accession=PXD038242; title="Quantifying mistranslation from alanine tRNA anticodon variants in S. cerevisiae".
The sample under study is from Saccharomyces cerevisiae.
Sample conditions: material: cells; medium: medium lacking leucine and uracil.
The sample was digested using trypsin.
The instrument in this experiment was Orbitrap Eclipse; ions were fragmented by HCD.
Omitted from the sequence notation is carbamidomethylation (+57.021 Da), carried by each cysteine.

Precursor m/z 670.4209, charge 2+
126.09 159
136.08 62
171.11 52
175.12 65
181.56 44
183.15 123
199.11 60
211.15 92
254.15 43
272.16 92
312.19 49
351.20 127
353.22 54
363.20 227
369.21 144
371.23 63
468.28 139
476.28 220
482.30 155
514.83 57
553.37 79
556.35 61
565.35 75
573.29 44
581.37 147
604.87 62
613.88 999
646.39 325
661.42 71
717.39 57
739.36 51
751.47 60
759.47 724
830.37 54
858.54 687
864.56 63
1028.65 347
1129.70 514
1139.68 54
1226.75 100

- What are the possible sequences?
  LPTK[Acetyl]VLK[Acetyl]ISTR, 0.90

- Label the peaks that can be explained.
  126.09 K(ac)-NH3 immonium, 171.11 int. PT-CO, 175.12 y1, 183.15 a2, 199.11 int. PT, 211.15 b2, 254.15 int. TK[Acetyl]-H2O, 272.16 int. TK[Acetyl], 312.19 b3, 351.20 int. PTK[Acetyl]-H2O, 353.22 int. TK[Acetyl]V-H2O, 363.20 y3, 369.21 int. PTK[Acetyl], 371.23 int. TK[Acetyl]V, 468.28 int. PTK[Acetyl]V, 476.28 y4, 482.30 b4, 514.83 y8^2, 553.37 a5, 556.35 y9-H2O^2, 565.35 y9^2, 581.37 b5, 604.87 y10-H2O^2, 613.88 y10^2, 646.39 y5, 661.42 p-H2O^2, 751.47 int. PTK[Acetyl]VLK[Acetyl], 759.47 y6, 858.54 y7, 864.56 b7, 1028.65 y8, 1129.70 y9, 1226.75 y10

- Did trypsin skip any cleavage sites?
  No missed cleavages.

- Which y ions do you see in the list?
  y1, y3, y4, y5, y6, y7, y8, y9 and y10.